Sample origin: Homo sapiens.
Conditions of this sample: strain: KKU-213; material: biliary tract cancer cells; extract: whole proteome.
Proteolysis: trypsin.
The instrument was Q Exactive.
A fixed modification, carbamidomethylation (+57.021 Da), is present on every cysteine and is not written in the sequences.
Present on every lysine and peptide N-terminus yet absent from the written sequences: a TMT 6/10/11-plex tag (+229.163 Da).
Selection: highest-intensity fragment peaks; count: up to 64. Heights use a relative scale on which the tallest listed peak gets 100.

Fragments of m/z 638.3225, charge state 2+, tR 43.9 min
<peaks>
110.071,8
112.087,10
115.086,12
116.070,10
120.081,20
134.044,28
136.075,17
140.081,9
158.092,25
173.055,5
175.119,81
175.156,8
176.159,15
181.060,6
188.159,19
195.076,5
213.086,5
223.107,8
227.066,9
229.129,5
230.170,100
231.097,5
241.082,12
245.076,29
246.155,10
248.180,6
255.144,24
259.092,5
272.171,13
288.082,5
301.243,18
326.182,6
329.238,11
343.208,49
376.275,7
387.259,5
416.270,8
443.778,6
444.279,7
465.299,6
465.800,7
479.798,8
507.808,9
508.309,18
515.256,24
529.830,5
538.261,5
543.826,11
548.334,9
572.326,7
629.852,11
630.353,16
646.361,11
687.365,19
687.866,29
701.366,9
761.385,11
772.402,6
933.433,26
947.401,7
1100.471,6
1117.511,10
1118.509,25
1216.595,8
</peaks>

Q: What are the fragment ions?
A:
y(1) 175.119
y(2) 272.171
y(3) 343.208
y(5) 515.256
y(9) 947.401
b(1) 329.238
b(2) 416.270
b(4) 646.361
b(5) 761.385
b(7) 933.433
y(1)-NH3 158.092
y(2)-NH3 255.144
y(3)-NH3 326.182
a(1) 301.243
int(N[+0.9840]GD) 288.082
R-NH3 immonium 112.087
intact tag 230.170

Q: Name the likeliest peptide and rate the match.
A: VSTEN[+0.9840]GDAPR
Match confidence: high
Next best: nothing close

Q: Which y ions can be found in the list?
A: y1, y2, y3, y5 and y9.

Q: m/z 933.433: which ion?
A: The ion b(7) gives the peak at m/z 933.433; it corresponds to the first 7 residues (VSTENGD), charge 1+.

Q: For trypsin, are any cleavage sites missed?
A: No.